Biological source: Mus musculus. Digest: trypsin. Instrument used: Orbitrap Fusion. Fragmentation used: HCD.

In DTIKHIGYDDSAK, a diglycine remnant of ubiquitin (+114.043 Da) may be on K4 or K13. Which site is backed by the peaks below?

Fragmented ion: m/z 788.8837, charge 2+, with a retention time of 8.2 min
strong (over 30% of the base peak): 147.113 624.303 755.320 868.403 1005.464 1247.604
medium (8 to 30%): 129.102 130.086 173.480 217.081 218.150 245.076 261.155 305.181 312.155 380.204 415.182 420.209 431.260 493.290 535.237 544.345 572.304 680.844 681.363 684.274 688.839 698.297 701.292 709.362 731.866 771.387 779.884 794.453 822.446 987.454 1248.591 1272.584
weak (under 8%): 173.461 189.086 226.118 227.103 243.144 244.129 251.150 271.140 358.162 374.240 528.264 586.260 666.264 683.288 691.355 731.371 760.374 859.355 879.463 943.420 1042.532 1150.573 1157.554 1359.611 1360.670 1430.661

The assignment to K4 agrees with y7 at 755.320, y8 at 868.403 and y9 at 1005.464, while the assignment to K13 does not. The site of modification is K4; the peptide is DTIK[GG]HIGYDDSAK.

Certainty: 99%
Annotation: 129.102: y1-H2O | 130.086: y1-NH3 | 147.113: y1 | 189.086: a2 | 217.081: b2 | 218.150: y2 | 251.150: int(HI) | 305.181: y3 | 312.155: b3-H2O | 380.204: int(K[GG]H) | 420.209: y4 | 493.290: int(IK[GG]H) | 535.237: y5 | 572.304: b4 | 624.303: y10^2 | 680.844: y11^2 | 681.363: a5 | 691.355: b5-H2O | 698.297: y6 | 709.362: b5 | 731.371: y12^2 | 731.866: y12^2 13C | 755.320: y7 | 779.884: precursor-H2O^2 | 794.453: a6 | 822.446: b6 | 868.403: y8 | 879.463: b7 | 987.454: y9-H2O | 1005.464: y9 | 1042.532: b8 | 1157.554: b9 | 1247.604: y10 | 1272.584: b10 | 1359.611: b11 | 1430.661: b12